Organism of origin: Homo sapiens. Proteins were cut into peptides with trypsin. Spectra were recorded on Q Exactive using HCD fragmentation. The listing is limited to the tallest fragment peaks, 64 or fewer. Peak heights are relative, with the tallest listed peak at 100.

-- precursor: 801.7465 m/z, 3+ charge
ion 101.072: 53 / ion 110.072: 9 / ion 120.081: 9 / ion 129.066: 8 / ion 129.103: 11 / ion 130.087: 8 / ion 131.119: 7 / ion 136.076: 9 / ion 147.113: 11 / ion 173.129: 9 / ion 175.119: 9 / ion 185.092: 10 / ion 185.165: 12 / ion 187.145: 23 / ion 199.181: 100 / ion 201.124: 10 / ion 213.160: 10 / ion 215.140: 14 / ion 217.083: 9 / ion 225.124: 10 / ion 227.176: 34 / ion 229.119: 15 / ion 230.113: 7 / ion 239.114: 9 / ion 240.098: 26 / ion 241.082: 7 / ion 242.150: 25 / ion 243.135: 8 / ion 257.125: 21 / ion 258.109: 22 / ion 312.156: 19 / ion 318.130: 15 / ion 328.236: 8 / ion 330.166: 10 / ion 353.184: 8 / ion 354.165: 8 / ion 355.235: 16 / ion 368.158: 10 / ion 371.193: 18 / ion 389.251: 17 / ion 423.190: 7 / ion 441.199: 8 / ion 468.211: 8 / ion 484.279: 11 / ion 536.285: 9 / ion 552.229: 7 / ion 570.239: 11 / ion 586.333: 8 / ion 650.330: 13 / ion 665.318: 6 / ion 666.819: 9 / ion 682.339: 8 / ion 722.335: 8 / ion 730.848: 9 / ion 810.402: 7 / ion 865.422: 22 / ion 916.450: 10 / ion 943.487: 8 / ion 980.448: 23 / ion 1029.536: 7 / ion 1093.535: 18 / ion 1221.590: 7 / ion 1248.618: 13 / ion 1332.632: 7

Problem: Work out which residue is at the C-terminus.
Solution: K = lysine.

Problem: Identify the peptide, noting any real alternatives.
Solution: LLQELDTLQQQLDSQNM[+15.9949]K[+114.0429]K
Match probability: 0.99

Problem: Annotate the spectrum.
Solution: immonium Q = 101.072; y1-H2O = 129.103; y1-NH3 = 130.087; y1 = 147.113; a2 = 199.181; b2 = 227.176; LDT-H2O internal = 312.156; LDT internal = 330.166; LQE-H2O internal = 353.184; b3 = 355.235; LQE internal = 371.193; y2 = 389.251; b4 = 484.279; y3 = 536.285; y4-CH4SO = 586.333; y4 = 650.330; y10-NH3++ = 666.819; y11-NH3++ = 730.848; y6 = 865.422; y7-CH4SO = 916.450; y7 = 980.448; y8-CH4SO = 1029.536; y8 = 1093.535; y9 = 1221.590; y10-NH3 = 1332.632

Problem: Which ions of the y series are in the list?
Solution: y1, y2, y3, y4, y6, y7, y8 and y9.